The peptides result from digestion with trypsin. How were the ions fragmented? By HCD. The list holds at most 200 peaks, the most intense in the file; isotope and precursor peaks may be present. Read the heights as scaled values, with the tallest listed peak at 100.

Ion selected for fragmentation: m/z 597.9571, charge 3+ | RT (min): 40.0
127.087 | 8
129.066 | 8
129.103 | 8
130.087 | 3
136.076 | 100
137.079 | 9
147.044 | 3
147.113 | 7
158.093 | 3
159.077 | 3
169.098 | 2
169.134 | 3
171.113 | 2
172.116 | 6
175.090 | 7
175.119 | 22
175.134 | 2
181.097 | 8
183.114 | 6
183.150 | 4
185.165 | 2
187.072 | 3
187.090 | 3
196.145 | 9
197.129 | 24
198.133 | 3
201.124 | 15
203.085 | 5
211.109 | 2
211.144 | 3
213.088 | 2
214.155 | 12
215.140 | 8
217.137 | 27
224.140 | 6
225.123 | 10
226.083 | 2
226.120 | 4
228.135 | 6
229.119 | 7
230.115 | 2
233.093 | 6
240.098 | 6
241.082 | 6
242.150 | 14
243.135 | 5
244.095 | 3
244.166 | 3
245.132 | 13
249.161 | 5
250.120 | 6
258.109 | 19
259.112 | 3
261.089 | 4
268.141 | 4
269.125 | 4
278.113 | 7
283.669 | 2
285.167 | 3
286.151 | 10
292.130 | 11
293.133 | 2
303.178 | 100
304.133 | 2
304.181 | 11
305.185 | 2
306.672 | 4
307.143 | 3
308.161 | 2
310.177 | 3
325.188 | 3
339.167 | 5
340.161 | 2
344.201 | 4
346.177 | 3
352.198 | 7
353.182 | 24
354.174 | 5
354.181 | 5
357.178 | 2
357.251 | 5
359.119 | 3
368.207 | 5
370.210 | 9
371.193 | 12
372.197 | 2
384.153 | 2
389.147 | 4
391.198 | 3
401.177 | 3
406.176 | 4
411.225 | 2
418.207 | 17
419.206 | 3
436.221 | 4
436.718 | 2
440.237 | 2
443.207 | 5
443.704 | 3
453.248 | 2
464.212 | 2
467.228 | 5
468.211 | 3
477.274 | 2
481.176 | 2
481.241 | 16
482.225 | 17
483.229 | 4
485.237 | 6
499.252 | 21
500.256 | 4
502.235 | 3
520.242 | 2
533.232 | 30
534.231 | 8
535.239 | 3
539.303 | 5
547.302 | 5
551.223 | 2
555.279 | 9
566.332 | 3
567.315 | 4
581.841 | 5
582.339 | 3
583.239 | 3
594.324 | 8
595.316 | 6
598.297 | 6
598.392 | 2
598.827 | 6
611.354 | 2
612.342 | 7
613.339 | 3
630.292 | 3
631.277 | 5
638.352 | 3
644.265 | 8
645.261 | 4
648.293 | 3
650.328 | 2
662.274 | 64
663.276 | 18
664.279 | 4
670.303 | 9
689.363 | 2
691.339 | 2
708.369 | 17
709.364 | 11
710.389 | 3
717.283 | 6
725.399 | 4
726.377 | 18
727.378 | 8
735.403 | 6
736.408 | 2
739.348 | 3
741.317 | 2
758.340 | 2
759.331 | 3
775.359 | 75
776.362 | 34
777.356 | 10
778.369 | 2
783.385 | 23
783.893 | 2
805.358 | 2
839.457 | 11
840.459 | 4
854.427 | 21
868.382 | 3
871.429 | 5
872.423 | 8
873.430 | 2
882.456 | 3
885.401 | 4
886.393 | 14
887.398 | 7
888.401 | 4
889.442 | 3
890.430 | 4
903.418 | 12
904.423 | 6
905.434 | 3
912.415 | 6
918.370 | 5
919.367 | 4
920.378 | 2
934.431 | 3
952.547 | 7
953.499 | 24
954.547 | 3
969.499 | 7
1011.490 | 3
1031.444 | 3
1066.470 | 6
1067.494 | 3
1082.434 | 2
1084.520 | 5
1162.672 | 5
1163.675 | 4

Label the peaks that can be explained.
- y1+ +R, 175.12
- y2+ +Q, 303.18
- y3+ +D, 418.21
- y4+ +D, 533.23
- y5+ +E, 662.27
- y6+ +L, 775.36
- y7+ +Q, 903.42
- b2+ +QI, 242.15
- b3+ +Q, 370.21
- b4+ +E, 499.25
- b5+ +L, 612.34
- b6+ +N, 726.38
- b7+ +Y, 889.44
- y1-NH3+, 158.09
- y2-H2O+, 285.17
- y2-NH3+, 286.15
- y3-NH3+, 401.18
- y5-H2O+, 644.27
- y7-H2O+, 885.40
- y7-NH3+, 886.39
- y7-H2O++, 443.21
- b2-H2O+, 224.14
- b2-NH3+, 225.12
- b3-H2O+, 352.20
- b3-NH3+, 353.18
- b4-H2O+, 481.24
- b4-NH3+, 482.23
- b5-H2O+, 594.32
- b6-H2O+, 708.37
- b7-H2O+, 871.43
- b7-NH3+, 872.42
- a2+, 214.16
- internal EL-CO, 215.14
- internal LN, 228.14
- internal QE-CO, 230.12
- internal QE-H2O, 240.10
- internal EL, 243.14
- internal DQ, 244.10
- internal NY-CO, 250.12
- internal QE, 258.11
- internal NY, 278.11
- internal YQ, 292.13
- internal ELN-H2O, 339.17
- internal ELN, 357.18
- internal DDQ, 359.12
- internal IQE, 371.19
- internal LNY, 391.20
- internal NYQ, 406.18
- internal QELN, 485.24
- internal ELNY, 520.24
- imm(Y), 136.08
- imm(Y) M+1, 137.08
- internal QE M+1, 259.11
- internal YQ M+1, 293.13
- y2+ M+1, 304.18
- y2+ M+2, 305.19
- internal IQE M+1, 372.20
- y3+ M+1, 419.21
- b4-NH3+ M+1, 483.23
- b4+ M+1, 500.26
- y4+ M+1, 534.23
- y4+ M+2, 535.24
- y5+ M+1, 663.28
- y5+ M+2, 664.28
- b6+ M+1, 727.38
- y6+ M+1, 776.36
- b7-NH3+ M+1, 873.43
- y7-NH3+ M+1, 887.40
- y7-NH3+ M+2, 888.40
- y7+ M+1, 904.42
- y7+ M+2, 905.43

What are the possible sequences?
QIQELNYQLEDDQR (99%)